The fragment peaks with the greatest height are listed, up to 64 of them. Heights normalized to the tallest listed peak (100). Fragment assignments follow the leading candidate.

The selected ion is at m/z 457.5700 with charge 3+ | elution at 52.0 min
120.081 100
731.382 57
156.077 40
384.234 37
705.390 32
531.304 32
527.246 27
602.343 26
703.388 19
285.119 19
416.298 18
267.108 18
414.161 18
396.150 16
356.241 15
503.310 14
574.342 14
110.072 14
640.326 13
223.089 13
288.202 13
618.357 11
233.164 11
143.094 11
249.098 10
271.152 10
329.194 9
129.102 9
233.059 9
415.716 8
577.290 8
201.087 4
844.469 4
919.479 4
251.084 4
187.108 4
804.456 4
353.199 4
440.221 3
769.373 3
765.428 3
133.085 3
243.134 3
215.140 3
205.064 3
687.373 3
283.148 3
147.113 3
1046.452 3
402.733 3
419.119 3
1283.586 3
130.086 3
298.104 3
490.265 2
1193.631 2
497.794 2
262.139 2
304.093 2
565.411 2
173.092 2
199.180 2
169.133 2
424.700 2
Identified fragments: y1 +H (156.077), y2 +E (285.119), y3 +E (414.161), y4 +I (527.246), y5 +I (640.326), y6 +E (769.373), b2 +RN (271.152), b3 +L (384.234), b4 +F (531.304), b5 +A (602.343), b6 +E (731.382), b7 +I (844.469), y2-H2O (267.108), y3-H2O (396.150), a3 (356.241), a4 (503.310), a5 (574.342), a6 (703.388), int AE-CO (173.092), int AE (201.087), int EI-CO (215.140), int EI (243.134), imm(H) (110.072), imm(F) (120.081)
Proposed peptide: RNLFAEIIEEH
P(correct): 90%
PTMs: none | Chemical formula: C61H95N17O19 | Backbone bonds with an ion: 9 of 10 | Taxon: Homo sapiens | Precursor neutral mass: 1369.688 Da | Stretches of unproven order: R1-N2

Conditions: Taxon: Homo sapiens. Fragmentation | HCD.